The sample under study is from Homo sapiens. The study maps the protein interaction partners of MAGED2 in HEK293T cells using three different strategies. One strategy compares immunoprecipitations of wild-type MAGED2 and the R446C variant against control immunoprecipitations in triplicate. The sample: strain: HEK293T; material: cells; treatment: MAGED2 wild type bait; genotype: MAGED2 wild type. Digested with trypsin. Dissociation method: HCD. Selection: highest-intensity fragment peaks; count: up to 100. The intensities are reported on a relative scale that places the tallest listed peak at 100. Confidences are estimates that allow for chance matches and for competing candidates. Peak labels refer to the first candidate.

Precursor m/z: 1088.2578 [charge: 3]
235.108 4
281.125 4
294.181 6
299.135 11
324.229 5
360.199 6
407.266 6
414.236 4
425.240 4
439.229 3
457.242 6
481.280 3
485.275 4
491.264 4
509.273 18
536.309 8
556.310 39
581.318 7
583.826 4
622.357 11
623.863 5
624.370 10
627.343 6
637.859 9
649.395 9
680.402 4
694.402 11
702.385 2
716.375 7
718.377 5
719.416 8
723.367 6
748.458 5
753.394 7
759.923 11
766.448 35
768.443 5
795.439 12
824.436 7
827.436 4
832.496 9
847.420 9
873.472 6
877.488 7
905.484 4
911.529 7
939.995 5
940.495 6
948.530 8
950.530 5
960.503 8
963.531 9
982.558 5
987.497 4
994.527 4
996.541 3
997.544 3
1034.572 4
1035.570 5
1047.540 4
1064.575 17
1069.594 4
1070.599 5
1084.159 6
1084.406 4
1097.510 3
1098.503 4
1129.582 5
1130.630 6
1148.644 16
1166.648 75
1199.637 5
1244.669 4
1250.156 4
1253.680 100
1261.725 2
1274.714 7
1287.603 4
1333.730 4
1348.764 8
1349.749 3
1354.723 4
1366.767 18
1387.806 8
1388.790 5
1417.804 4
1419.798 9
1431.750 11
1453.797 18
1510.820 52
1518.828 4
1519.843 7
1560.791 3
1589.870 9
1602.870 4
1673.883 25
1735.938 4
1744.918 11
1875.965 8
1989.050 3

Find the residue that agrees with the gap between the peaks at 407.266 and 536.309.
Gap: 129.043 | Match: glutamate (E) | Residue mass: 129.043

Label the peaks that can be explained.
294.18,y2
407.27,y3
536.31,y4
649.40,y5
748.46,y6
911.53,y7
982.56,y8
1069.59,y9
1166.65,y10
583.83,y10^2+
1253.68,y11
627.34,y11^2+
1366.77,y12
1453.80,y13
1510.82,y14
1673.88,y15
1744.92,y16
1875.97,y17
1989.05,y18
457.24,b5
556.31,b6
766.45,b8
950.53,b10
1064.58,b11
581.32,b12^2+
1274.71,b13
637.86,b13^2+
1387.81,b14
694.40,b14^2+
1518.83,b15
759.92,b15^2+
1589.87,b16
795.44,b16^2+
905.48,b18^2+
1148.64,y10-H2O
1348.76,y12-H2O
1349.75,y12-NH3
439.23,b5-H2O
1047.54,b11-NH3
940.00,b19-H2O^2+
940.50,b19-NH3^2+
996.54,b20-H2O^2+
235.11,int AY
281.13,int PSN-H2O
299.14,int PSN
324.23,int PIL
414.24,int GKEV
509.27,int PLPSN
622.36,int PSNPIL
1519.84,b15 13C

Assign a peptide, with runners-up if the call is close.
{"AAGKEVPLPSNPILMAYGSISPSAYVLEIFK": "99%"}

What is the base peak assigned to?
The peak at m/z 1253.680 belongs to y11, i.e. the last 11 residues (SPSAYVLEIFK), charge 1+.